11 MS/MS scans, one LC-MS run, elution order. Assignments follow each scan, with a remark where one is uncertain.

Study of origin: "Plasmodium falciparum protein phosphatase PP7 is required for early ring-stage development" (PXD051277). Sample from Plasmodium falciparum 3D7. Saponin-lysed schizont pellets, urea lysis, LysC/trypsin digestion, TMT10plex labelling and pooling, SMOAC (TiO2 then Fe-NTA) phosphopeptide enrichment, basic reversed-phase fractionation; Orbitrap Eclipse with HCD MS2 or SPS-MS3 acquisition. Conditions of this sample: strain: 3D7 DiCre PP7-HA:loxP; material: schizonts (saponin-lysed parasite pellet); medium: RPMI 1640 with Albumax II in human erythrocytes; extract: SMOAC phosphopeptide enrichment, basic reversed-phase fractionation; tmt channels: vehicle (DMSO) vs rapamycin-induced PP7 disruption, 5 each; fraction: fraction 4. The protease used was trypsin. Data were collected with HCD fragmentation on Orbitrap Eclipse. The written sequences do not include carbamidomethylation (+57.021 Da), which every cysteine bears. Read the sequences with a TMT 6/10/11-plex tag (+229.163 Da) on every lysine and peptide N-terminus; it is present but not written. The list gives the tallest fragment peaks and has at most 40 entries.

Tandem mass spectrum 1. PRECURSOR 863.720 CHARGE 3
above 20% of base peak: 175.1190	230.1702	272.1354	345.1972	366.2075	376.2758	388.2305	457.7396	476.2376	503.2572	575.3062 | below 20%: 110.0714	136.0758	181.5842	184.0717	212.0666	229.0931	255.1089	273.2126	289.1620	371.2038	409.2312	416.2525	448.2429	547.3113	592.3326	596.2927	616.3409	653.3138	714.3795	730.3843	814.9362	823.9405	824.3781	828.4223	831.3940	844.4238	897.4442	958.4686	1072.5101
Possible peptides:
- DMVRNS(ph)YNNNNNNNIDVNR - high, 99%
Bonds covered: 13 of 18; Organism: Plasmodium falciparum
Ions assigned:
  136.08 imm Y
  175.12 y1
  229.09 int(NN)
  230.17 tag ion
  272.14 y2-NH3
  289.16 y2
  345.20 b1
  366.21 b4²⁺
  371.20 y3-NH3
  388.23 y3
  448.24 a2
  457.74 b6-H3PO4²⁺
  476.24 b2
  503.26 y4
  547.31 a3
  575.31 b3
  596.29 b8-H3PO4²⁺
  616.34 y5
  653.31 b9-H3PO4²⁺
  714.38 b4-NH3
  730.38 y6
  824.38 b12-H3PO4²⁺
  828.42 b5-NH3
  844.42 y7
  958.47 y8
  1072.51 y9

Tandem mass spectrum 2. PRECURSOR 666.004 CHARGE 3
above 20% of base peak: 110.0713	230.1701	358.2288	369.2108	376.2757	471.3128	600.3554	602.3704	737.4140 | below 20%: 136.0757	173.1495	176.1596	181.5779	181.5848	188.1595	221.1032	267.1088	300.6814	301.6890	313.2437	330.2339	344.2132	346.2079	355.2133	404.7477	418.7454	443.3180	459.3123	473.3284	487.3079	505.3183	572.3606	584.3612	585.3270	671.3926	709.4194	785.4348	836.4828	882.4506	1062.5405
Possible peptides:
- QIEHVYNNS(ph)PEK - high, 99%
Bonds covered: 8 of 11; Organism: Plasmodium falciparum
Ions assigned:
  110.07 imm H
  136.08 imm Y
  230.17 tag ion
  267.11 int(EH)
  301.69 y3²⁺
  330.23 a1
  358.23 b1
  369.21 b4²⁺
  376.28 y1
  418.75 b5²⁺
  443.32 a2
  471.31 b2
  487.31 y2-H2O
  505.32 y2
  572.36 a3
  584.36 y3-H2O
  600.36 b3
  602.37 y3
  671.39 y4-H3PO4
  709.42 a4
  737.41 b4
  785.43 y5-H3PO4
  836.48 b5
  1062.54 y7-H3PO4

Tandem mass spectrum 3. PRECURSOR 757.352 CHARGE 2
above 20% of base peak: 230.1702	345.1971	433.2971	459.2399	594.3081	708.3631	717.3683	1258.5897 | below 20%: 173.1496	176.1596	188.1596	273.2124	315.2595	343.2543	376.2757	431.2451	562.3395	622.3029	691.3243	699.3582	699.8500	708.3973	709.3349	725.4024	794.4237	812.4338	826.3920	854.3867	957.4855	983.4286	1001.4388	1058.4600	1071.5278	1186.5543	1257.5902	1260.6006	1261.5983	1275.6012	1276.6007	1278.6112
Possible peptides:
- DNYS(ph)YEGK - high, 99%
Bonds covered: 7 of 7; Organism: Plasmodium falciparum
Ions assigned:
  230.17 tag ion
  345.20 b1
  376.28 y1
  431.25 a2
  433.30 y2
  459.24 b2
  562.34 y3
  594.31 a3
  622.30 b3
  691.32 b4-H3PO4
  708.36 precursor-H3PO4²⁺
  725.40 y4
  794.42 y5-H3PO4
  854.39 b5-H3PO4
  957.49 y6-H3PO4
  983.43 b6-H3PO4
  1071.53 y7-H3PO4

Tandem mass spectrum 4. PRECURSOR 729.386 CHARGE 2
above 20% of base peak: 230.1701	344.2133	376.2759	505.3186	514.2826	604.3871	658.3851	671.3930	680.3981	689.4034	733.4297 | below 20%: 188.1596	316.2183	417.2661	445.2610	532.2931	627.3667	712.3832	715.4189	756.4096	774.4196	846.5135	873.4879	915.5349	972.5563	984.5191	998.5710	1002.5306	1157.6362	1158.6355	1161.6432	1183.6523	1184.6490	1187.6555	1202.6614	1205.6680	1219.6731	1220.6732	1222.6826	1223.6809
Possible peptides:
- NTS(ph)IEVEK - high, 99%
Bonds covered: 7 of 7; Organism: Plasmodium falciparum
Ions assigned:
  230.17 tag ion
  316.22 a1
  344.21 b1
  376.28 y1
  417.27 a2
  445.26 b2
  505.32 y2
  514.28 b3-H3PO4
  604.39 y3
  627.37 b4-H3PO4
  680.40 precursor-H3PO4²⁺
  715.42 y4-H2O
  733.43 y4
  756.41 b5-H3PO4
  846.51 y5
  915.53 y6-H3PO4
  984.52 b7-H3PO4

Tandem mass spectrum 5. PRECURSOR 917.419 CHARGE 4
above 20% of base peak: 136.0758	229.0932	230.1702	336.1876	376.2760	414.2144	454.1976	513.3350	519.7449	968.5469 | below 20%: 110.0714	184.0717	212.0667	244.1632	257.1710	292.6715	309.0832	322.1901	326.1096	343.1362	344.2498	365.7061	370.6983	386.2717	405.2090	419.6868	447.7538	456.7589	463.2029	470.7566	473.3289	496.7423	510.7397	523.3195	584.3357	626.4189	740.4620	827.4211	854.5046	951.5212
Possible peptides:
- RES(ph)SS(ph)SLLYNNNNNNNM(ox)NNINNNIHK - medium, 65%
- RES(ph)SSS(ph)LLYNNNNNNNM(ox)NNINNNIHK - very low, 10%
- RESS(ph)S(ph)SLLYNNNNNNNM(ox)NNINNNIHK - very low, 5%
- RES(ph)S(ph)SSLLYNNNNNNNM(ox)NNINNNIHK - very low, 5%
Too few site-determining ions to place the modification firmly.
Organism: Plasmodium falciparum
Ions assigned under the best match:
  110.07 imm H
  136.08 imm Y
  229.09 int(NN)
  230.17 tag ion
  257.17 y2²⁺
  292.67 b3-H3PO4²⁺
  336.19 b4-H3PO4²⁺
  343.14 int(NNN)
  376.28 y1
  386.27 b1
  419.69 b5-H3PO4²⁺
  463.20 b6-H3PO4²⁺
  513.34 y2
  519.74 b7-H3PO4²⁺
  584.34 b3-H3PO4
  626.42 y3
  740.46 y4
  854.50 y5
  951.52 y6-NH3
  968.55 y6

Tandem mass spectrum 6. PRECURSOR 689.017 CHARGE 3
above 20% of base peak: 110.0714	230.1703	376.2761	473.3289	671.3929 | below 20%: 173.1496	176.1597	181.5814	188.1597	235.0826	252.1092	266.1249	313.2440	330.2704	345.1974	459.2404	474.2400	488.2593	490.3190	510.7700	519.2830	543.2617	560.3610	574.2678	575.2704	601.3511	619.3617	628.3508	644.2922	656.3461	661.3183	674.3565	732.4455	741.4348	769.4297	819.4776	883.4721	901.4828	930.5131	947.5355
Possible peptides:
- DES(ph)LINHQSIENK - high, 99%
Bonds covered: 8 of 12; Organism: Plasmodium falciparum
Ions assigned:
  110.07 imm H
  230.17 tag ion
  345.20 b1
  376.28 y1
  474.24 b2
  490.32 y2
  510.77 b7-H3PO4²⁺
  543.26 b3-H3PO4
  601.35 y3-H2O
  619.36 y3
  732.45 y4
  769.43 b5-H3PO4
  819.48 y5
  883.47 b6-H3PO4
  930.51 y6-NH3
  947.54 y6

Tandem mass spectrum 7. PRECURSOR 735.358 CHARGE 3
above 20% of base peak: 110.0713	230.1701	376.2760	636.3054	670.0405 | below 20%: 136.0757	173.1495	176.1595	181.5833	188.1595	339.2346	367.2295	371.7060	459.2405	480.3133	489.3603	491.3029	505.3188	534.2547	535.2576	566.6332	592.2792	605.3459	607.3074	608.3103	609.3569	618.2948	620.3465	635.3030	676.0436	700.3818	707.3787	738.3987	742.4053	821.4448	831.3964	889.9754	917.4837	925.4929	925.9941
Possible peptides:
- HLEEIS(ph)NMS(ph)ERIK - high, 99%
Bonds covered: 6 of 12; Organism: Plasmodium falciparum
Ions assigned:
  110.07 imm H
  230.17 tag ion
  339.23 a1
  367.23 b1
  376.28 y1
  480.31 b2
  489.36 y2
  609.36 b3
  738.40 b4

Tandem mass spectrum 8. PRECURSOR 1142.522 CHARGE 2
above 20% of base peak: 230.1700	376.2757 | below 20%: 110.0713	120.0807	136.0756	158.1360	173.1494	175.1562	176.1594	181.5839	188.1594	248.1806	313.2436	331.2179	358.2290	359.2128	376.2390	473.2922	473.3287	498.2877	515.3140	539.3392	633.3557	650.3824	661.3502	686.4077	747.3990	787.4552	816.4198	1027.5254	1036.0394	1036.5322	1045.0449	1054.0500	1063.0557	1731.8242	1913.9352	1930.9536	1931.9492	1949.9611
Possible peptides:
- ERYS(ph)S(ph)LNEETFYK - fairly high, 90%
Bonds covered: 6 of 12; Organism: Plasmodium falciparum
Ions assigned:
  120.08 imm F
  136.08 imm Y
  230.17 tag ion
  331.22 a1
  359.21 b1
  376.28 y1
  498.29 b2-NH3
  515.31 b2
  539.34 y2
  650.38 a3
  661.35 b3-NH3
  686.41 y3
  747.40 b4-H3PO4
  787.46 y4
  1027.53 y6-H2O

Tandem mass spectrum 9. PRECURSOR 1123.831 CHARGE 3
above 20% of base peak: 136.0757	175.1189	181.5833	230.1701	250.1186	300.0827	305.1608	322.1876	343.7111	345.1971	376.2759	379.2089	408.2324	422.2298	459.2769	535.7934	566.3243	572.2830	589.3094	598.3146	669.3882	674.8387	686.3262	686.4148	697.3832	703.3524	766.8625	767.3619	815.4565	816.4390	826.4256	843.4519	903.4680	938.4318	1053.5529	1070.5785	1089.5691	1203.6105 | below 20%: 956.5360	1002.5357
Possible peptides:
- DRNVEINYDS(ph)DIDDENSVSINPSM(ox)FR - fairly high, 90%
Bonds covered: 7 of 25; Organism: Plasmodium falciparum
Ions assigned:
  136.08 imm Y
  175.12 y1
  230.17 tag ion
  305.16 y2-NH3
  322.19 y2
  345.20 b1
  422.23 b5²⁺
  535.79 b7²⁺
  589.31 y5-CH4SO
  598.31 b3-NH3
  674.84 b9²⁺
  697.38 b4-NH3
  703.35 y6-CH4SO
  766.86 b11-H3PO4²⁺
  767.36 b11-H3PO4²⁺+i
  815.46 a5
  816.44 y7-CH4SO
  826.43 b5-NH3
  843.45 b5
  903.47 y8-CH4SO
  938.43 b14-H3PO4²⁺
  956.54 b6
  1002.54 y9-CH4SO
  1053.55 b7-NH3
  1070.58 b7
  1089.57 y10-CH4SO
  1203.61 y11-CH4SO

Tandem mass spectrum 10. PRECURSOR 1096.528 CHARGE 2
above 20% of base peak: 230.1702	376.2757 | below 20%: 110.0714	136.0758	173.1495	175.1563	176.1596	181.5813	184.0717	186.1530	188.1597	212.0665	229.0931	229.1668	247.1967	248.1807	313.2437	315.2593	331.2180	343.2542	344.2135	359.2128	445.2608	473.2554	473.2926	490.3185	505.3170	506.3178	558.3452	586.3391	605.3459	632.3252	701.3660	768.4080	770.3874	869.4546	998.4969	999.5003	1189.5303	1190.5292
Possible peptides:
- ENLDS(ph)IDNITYDNK - high, 98%
Bonds covered: 9 of 13; Organism: Plasmodium falciparum
Ions assigned:
  136.08 imm Y
  230.17 tag ion
  331.22 a1
  359.21 b1
  376.28 y1
  445.26 a2
  473.26 b2
  473.29 y2-NH3
  490.32 y2
  558.35 a3
  586.34 b3
  605.35 y3
  701.37 b4
  768.41 y4
  770.39 b5-H3PO4
  869.45 y5
  998.50 b7-H3PO4
  999.50 b7-H3PO4+i

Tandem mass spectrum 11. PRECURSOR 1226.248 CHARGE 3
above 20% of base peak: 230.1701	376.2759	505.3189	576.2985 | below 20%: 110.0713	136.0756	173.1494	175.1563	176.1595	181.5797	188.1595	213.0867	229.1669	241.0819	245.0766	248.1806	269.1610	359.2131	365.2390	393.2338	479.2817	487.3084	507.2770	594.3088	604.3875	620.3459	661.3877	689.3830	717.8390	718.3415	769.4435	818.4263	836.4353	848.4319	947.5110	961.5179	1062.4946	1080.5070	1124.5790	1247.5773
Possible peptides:
- YNS(ph)IEEDANILDNS(ph)LKDYINNDEK - fairly high, 95%
Bonds covered: 8 of 23; Organism: Plasmodium falciparum
Ions assigned:
  136.08 imm Y
  230.17 tag ion
  245.08 int(ED)
  365.24 a1
  376.28 y1
  393.23 b1
  479.28 a2
  487.31 y2-H2O
  505.32 y2
  507.28 b2
  576.30 b3-H3PO4
  620.35 y3
  689.38 b4-H3PO4
  818.43 b5-H3PO4
  848.43 y5
  961.52 y6
  1062.49 b7-H3PO4
  1124.58 y7
  1247.58 b9-H3PO4